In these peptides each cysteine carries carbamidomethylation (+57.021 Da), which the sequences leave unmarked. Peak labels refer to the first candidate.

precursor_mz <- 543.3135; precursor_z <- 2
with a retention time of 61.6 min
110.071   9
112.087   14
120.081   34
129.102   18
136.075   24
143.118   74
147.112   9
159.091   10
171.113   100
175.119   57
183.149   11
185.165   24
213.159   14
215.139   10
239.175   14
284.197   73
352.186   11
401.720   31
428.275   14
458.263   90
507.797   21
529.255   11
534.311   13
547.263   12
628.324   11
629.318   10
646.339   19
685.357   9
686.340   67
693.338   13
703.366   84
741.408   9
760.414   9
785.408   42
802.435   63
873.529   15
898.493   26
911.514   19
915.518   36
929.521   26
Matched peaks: 112.087 (imm(R-NH3)); 143.118 (a2); 171.113 (b2); 175.119 (y1); 185.165 (internal VL-CO); 213.159 (internal VL); 284.197 (b3); 352.186 (y6++); 401.720 (y7++); 428.275 (y3); 458.263 (y8++); 507.797 (y9++); 534.311 (precursor-H2O++); 629.318 (y5-NH3); 646.339 (y5); 685.357 (y6-H2O); 686.340 (y6-NH3); 703.366 (y6); 785.408 (y7-NH3); 802.435 (y7); 898.493 (y8-NH3); 911.514 (b9); 915.518 (y8)
Rank 1: AVLVGSMPRR, probability 0.99
Mods: none
Molecular formula: C46H84N16O12S
Protein's organism: Mus musculus
Peptide ends: one end was not made by the enzyme

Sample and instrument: The study covers Homo sapiens and Mus musculus. Recorded for this sample: strain: C57BL/6; material: cerebellum; genotype: wild type; extract: whole tissue lysate (8 M urea); method: Orbitrap Exploris 480. The proteins were cleaved with trypsin. Precursor fragmentation: HCD.